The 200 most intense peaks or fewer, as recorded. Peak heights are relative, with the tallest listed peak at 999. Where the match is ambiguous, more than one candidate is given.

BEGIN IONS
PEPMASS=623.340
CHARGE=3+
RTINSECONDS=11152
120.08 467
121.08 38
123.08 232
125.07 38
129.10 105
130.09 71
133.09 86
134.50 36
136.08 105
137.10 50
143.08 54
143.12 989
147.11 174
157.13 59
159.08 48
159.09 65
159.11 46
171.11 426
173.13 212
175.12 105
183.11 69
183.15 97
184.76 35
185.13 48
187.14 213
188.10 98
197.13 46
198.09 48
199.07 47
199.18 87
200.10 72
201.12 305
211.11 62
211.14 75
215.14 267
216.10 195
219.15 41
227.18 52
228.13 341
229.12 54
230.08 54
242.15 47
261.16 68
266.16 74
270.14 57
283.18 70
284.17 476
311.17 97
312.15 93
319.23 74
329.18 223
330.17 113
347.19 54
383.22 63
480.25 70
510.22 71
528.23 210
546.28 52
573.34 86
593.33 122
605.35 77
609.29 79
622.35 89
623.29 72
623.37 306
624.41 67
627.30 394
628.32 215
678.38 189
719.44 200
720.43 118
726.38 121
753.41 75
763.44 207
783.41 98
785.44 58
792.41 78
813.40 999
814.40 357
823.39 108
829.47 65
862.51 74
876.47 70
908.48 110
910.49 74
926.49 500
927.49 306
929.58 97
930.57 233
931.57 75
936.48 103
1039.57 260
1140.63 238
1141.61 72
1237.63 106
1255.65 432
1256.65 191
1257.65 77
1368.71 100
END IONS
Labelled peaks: 147.11 [y(1)] | 284.17 [y(2)] | 200.10 [y(3)++] | 528.23 [y(4)] | 627.30 [y(5)] | 726.38 [y(6)] | 813.40 [y(7)] | 926.49 [y(8)] | 1039.57 [y(9)] | 1140.63 [y(10)] | 1255.65 [y(11)] | 1368.71 [y(12)] | 792.41 [y(14)++] | 171.11 [b(2)] | 129.10 [y(1)-H2O] | 130.09 [y(1)-NH3] | 266.16 [y(2)-H2O] | 510.22 [y(4)-H2O] | 609.29 [y(5)-H2O] | 908.48 [y(8)-H2O] | 1237.63 [y(11)-H2O] | 783.41 [y(14)-H2O++] | 143.12 [a(2)] | 173.13 [LS-CO internal] | 183.11 [LS-H2O internal] | 187.14 [TI-CO internal] | 188.10 [NT-CO internal] | 197.13 [TI-H2O internal] | 198.09 [NT-H2O internal] | 199.18 [IL-CO internal] | 201.12 [LS internal] | 215.14 [TI internal] | 216.10 [NT internal] | 227.18 [IL internal] | 228.13 [LN internal] | 229.12 [ID internal] | 311.17 [LNT-H2O internal] | 312.15 [TID-H2O internal] | 329.18 [LNT internal] | 330.17 [TID internal] | 814.40 [y(7) iso1] | 927.49 [y(8) iso1] | 1256.65 [y(11) iso1] | 1257.65 [y(11) iso2]
Likeliest peptide: GILNTIDTLLSVVEDHK via the M+1 peak
Confidence: high
PTMs: none
Monoisotopic mass: 1866.0098 Da
Explained intensity: 65%
From protein: Importin-7 (IPO7, O95373)
Protein's organism: Homo sapiens

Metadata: Sample origin: Homo sapiens. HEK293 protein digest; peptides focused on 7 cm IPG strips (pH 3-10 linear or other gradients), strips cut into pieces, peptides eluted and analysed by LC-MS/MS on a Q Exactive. Experimental condition: run type: fraction series; strain: HEK293; material: cells; dose: 1 mg peptide; fraction: 03. The spectra were recorded with HCD fragmentation.